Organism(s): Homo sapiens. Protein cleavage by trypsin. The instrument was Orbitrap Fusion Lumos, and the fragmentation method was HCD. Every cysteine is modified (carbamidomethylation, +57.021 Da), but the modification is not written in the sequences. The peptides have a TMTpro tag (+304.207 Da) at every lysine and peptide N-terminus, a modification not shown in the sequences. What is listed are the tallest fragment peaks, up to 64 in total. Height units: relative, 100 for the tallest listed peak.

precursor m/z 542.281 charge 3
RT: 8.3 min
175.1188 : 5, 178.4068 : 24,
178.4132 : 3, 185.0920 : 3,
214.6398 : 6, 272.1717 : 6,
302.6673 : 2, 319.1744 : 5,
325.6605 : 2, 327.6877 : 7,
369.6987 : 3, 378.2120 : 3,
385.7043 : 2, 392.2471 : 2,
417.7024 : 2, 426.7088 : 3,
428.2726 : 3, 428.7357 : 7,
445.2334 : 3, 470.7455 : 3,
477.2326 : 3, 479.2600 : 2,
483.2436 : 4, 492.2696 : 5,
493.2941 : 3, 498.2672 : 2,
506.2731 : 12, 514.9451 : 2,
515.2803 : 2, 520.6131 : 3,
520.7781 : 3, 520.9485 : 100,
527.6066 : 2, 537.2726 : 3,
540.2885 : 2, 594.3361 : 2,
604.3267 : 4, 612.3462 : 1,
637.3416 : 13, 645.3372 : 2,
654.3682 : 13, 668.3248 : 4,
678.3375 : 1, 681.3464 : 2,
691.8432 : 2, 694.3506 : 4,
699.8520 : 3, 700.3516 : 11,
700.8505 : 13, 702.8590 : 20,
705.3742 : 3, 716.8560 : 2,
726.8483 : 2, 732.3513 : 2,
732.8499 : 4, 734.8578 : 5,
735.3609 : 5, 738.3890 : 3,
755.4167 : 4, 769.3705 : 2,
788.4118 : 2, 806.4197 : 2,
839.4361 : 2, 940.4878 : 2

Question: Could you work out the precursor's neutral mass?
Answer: 1623.821 Da, the result of (m/z minus 1.00728) times 3.

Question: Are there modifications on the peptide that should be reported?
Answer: Affirmative: oxidation on M3.

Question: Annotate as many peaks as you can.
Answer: 175.1188 is y1 +R, 272.1717 is y2 +P, 428.2726 is y3 +R, 214.6398 is y3 2+, 654.3682 is y5 +PE, 327.6877 is y5 2+, 755.4167 is y6 +T, 378.2120 is y6 2+, 428.7357 is y7 2+ +T, 479.2600 is y8 2+ +T, 392.2471 is b1 +S, 668.3248 is b3 +EM[Oxidation], 769.3705 is b4 +T, 540.2885 is y4-NH3, 637.3416 is y5-NH3, 319.1744 is y5-NH3 2+, 738.3890 is y6-NH3, 369.6987 is y6-NH3 2+, 839.4361 is y7-NH3, 940.4878 is y8-NH3, 470.7455 is y8-NH3 2+, 604.3267 is b3-CH4SO, 705.3742 is b4-CH4SO, 806.4197 is b5-CH4SO, 716.8560 is b10-H2O 2+, 493.2941 is a2, 520.9485 is prec-CH4SO 3+

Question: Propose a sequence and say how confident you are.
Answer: SEM[Oxidation]TTTPERPR 99%

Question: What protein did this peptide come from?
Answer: Multifunctional protein CAD (CAD, P27708), residues 1828 to 1838.